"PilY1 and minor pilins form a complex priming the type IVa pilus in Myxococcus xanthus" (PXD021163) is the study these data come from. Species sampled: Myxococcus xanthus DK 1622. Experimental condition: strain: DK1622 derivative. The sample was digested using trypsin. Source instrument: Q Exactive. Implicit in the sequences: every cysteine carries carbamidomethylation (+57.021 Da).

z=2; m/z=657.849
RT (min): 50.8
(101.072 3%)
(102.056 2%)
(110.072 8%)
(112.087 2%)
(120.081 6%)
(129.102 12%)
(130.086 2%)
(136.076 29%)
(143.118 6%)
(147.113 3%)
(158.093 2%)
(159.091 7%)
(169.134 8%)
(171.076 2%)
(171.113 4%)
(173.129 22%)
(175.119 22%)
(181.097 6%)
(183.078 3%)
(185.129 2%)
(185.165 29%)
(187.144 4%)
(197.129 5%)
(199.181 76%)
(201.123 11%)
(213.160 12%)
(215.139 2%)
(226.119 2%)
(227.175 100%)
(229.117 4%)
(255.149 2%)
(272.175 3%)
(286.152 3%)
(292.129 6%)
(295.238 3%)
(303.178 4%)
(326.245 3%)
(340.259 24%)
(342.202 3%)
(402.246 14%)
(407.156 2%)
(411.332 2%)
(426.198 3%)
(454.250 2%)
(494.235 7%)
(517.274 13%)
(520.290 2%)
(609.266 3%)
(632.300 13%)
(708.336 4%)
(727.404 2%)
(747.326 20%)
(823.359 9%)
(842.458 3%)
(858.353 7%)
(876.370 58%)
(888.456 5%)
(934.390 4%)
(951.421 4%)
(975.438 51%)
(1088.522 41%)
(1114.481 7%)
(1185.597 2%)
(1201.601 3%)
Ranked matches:
1) LLLVEDDDVQR (almost certain)
Modified residues: none; Chemical formula: C56H95N15O21; Share of listed intensity explained: 71%; Bond coverage: 10 of 10; Organism: Myxococcus xanthus; Order taken from the database: none
Peaks accounted for: Imm-Q at 101.072; Imm-E at 102.056; Imm-R-NH3 at 112.087; y1-NH3 at 158.093; y1 at 175.119; int(LV-CO) at 185.165; a2 at 199.181; int(VE-CO) at 201.123; int(LV) at 213.160; b2 at 227.175; int(VE) at 229.117; y2-NH3 at 286.152; y2 at 303.178; int(LLV) at 326.245; b3 at 340.259; int(LVE) at 342.202; y3 at 402.246; y4 at 517.274; y5 at 632.300; y6 at 747.326; y7-H2O at 858.353; y7 at 876.370; y8 at 975.438; y9 at 1088.522; y10 at 1201.601